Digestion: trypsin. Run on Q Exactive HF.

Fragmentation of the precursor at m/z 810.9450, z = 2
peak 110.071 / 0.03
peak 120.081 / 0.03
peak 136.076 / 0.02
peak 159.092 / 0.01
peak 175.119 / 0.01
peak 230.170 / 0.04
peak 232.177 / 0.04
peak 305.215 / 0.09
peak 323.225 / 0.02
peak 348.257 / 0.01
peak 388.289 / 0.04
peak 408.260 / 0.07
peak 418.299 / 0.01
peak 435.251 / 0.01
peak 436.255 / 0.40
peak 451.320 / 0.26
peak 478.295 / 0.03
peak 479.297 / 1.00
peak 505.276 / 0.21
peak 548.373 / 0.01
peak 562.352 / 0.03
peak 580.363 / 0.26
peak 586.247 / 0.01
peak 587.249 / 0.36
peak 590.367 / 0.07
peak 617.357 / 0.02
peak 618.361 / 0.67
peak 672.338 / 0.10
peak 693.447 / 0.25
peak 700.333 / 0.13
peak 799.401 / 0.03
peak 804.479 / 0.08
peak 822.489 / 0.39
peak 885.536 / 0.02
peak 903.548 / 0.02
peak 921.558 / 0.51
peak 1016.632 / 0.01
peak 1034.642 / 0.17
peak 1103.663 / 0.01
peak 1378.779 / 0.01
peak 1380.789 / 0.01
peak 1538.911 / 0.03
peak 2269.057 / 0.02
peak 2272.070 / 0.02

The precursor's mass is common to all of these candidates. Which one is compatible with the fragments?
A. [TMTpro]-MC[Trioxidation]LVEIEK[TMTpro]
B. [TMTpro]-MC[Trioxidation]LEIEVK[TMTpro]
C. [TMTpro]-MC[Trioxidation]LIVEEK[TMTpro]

Best fit: A

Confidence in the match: probable
Interpreted peaks: y5 = 921.558, b1 = 436.255, y4 = 822.489, b2 = 587.249, y1 = 451.320, y2 = 580.363, y3 = 693.447, y6 = 1034.642, b3 = 700.333, a3 = 672.338, intact tag = 305.215, y4-H2O = 804.479, a1 = 408.260, y2-H2O = 562.352, b4 = 799.401, y5-H2O = 903.548, y6-H2O = 1016.632